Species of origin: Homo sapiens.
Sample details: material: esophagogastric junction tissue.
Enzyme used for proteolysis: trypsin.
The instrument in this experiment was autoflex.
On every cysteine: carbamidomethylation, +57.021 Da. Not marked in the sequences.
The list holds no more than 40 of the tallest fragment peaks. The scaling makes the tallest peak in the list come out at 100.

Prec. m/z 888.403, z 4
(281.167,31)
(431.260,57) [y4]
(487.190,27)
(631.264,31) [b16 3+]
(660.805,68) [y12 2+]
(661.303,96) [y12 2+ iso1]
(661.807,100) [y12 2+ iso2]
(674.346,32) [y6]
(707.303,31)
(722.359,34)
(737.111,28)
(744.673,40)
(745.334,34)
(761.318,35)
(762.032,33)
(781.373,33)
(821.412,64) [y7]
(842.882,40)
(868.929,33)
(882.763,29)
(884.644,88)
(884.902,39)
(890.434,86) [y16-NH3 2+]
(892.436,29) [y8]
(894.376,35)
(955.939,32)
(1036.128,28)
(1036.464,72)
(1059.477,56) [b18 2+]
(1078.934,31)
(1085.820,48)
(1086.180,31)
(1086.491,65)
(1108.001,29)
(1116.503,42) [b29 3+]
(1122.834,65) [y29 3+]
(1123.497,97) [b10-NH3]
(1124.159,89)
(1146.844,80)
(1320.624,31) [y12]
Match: IANFTSDVEYSDDHCHLILPDSEAFQDVQGK
How sure: strong
Modified residues: only the fixed ones
Formula: C154H228N40O55S
Explained intensity: 44%
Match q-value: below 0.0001
Protein match: Plexin-C1 (PLXNC1, O60486)
Measured neutral mass: 3549.583 Da